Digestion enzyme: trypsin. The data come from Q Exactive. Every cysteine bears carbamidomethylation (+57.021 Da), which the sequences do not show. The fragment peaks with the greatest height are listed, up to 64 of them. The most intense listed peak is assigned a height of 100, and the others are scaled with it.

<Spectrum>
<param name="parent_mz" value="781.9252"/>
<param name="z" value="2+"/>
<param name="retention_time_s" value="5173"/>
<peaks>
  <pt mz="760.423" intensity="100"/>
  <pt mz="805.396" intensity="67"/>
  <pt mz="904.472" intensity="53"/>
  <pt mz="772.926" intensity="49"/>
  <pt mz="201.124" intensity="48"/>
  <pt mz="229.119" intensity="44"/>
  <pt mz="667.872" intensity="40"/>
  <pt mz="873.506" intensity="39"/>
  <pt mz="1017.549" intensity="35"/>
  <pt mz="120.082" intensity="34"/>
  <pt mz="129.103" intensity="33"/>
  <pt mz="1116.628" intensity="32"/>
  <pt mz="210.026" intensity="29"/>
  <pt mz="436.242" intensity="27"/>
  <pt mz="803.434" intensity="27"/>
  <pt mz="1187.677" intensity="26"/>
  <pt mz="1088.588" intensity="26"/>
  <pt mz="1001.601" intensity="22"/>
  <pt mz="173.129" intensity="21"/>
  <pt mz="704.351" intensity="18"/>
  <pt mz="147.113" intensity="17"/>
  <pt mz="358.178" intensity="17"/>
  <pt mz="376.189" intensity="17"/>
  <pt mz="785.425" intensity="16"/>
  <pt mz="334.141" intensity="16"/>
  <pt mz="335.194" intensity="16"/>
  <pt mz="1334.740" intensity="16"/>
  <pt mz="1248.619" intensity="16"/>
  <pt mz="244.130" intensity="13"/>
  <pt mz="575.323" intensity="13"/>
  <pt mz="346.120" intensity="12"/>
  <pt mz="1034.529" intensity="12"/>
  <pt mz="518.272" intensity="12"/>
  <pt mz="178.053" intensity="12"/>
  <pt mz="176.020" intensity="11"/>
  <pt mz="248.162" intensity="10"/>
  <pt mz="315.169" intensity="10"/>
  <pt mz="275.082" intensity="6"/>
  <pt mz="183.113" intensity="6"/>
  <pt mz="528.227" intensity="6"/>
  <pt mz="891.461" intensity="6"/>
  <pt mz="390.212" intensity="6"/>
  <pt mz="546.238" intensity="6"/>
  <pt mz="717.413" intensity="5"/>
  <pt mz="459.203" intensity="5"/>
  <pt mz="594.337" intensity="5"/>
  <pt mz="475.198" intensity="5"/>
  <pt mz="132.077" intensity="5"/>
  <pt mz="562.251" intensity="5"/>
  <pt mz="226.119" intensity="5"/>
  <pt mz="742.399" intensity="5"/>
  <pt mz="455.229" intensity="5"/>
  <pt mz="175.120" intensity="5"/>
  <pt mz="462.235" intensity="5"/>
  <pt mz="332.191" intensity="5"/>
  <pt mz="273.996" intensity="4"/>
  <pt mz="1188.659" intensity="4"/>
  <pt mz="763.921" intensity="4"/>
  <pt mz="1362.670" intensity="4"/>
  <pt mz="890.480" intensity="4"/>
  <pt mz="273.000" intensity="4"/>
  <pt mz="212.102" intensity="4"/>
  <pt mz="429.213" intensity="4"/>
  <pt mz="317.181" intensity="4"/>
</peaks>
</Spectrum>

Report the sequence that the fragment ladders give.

Converting the precursor at m/z 781.9252 (2+) to neutral mass gives 1561.836 Da.

Start at 19.018 (water plus a proton) and follow the y series from the C-terminus:
y1 147.113: +128.095 = K
y2 248.162: +101.049 = T
y3 335.194: +87.032 = S
y4 436.242: +101.048 = T
y 760.423: +324.181 = an unassigned stretch
y 873.506: +113.083 = L/I
y 1001.601: +128.095 = K
y 1116.628: +115.027 = D
y 1187.677: +71.049 = A
y 1334.740: +147.063 = F
Last y ion to whole peptide (MH+): 228.10 = a gap consistent with D + L/I, or E + V, or M + P, or N + N

b series, read from the N-terminus, beginning at a proton (1.007):
b2 229.119: +228.112 = a gap consistent with D + L/I, or E + V, or M + P
b3 376.189: +147.070 = F
b 562.251: +186.062 = a gap consistent with W, or A + D, or E + G
b 803.434: +241.183 = a gap consistent with K + L/I

The steps fix <gap 228.112>FADKL<gap 324.181>TSTK, where a mass stands for residues that they leave open. Leu and Ile weigh the same, so both are written L.

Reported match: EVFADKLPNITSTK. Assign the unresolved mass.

- EV: calculated 228.111, observed 228.112
- PNI: calculated 324.180, observed 324.181
Whole peptide: calculated 1561.835 Da, measured 1561.836.

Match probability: 99%
Peaks accounted for: y7 760.423, precursor-H2O++ 772.926, a2 201.124, b2 229.119, y12++ 667.872, y8 873.506, imm. F 120.082, y1-H2O 129.103, y10 1116.628, y4 436.242, b7 803.434, y11 1187.677, y9 1001.601, y1 147.113, b3-H2O 358.178, b3 376.189, b7-H2O 785.425, internal FAD 334.141, y3 335.194, y12 1334.740, internal DK 244.130, y2 248.162, internal ADK 315.169, y13++ 717.413, y11++ 594.337, b5 562.251, internal FADK 462.235, internal PN 212.102, b4-H2O 429.213, y3-H2O 317.181